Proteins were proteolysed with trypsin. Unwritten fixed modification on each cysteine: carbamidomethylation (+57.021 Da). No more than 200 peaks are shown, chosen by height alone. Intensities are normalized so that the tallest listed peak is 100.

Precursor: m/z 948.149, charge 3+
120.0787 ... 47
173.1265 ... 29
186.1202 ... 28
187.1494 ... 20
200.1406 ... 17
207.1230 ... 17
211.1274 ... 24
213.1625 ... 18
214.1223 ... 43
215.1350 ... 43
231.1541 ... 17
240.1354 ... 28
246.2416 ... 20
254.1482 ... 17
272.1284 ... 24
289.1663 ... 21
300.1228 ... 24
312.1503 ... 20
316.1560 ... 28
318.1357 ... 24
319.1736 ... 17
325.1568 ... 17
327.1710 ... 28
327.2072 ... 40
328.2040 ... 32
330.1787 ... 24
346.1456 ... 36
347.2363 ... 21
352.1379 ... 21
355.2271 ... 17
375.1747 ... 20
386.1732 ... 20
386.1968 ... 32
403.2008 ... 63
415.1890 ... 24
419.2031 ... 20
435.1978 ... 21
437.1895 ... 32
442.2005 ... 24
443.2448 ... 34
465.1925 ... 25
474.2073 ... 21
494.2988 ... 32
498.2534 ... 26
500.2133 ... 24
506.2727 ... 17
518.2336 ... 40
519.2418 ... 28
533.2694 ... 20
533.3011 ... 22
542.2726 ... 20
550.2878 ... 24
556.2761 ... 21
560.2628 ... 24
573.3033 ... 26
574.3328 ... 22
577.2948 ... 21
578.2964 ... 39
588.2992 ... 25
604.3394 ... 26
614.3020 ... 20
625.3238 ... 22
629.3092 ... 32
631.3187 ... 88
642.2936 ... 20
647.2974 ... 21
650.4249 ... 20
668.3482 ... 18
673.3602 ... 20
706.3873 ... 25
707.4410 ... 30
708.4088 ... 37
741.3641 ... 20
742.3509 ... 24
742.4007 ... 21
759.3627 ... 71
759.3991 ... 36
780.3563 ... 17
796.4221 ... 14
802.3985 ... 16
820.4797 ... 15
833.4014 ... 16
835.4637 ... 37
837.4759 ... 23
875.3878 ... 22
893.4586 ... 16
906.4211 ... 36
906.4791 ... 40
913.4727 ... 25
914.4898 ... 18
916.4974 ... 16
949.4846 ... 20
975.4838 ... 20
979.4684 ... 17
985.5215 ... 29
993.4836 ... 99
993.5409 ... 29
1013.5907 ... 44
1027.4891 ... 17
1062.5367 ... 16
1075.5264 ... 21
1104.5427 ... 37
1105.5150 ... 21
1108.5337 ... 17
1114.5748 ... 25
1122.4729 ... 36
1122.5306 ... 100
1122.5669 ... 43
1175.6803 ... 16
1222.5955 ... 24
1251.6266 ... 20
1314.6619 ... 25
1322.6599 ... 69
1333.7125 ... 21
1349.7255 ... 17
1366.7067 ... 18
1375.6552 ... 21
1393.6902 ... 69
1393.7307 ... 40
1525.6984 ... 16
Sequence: ITDTFISDLSGLSVATVESFQIDNNR (good)
Molecular formula: C123H196N32O45 | Theoretical neutral mass: 2841.4032 Da | Share of listed intensity explained: 31% | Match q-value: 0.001 | Stretches of unproven order: I1-T2, D3-D8, L9-V14, T16-V17, S19-F20, N25-R26
Fragment assignments:
120.0787 immonium F
215.1350 b2
289.1663 y2
312.1503 b3-H2O
316.1560 y5(2+)
386.1732 y3-NH3
403.2008 y3
500.2133 y4-H2O
518.2336 y4
519.2418 y4+i
560.2628 b5-H2O
614.3020 y5-NH3
631.3187 y5
673.3602 b6-H2O
741.3641 y6-H2O
742.3509 y6-NH3
759.3627 y6
975.4838 y18(2+)
993.4836 y8
1075.5264 b10-H2O
1105.5150 y9-NH3
1122.5306 y9
1314.6619 y24(2+)
1322.6599 y11
1375.6552 y12-H2O
1393.6902 y12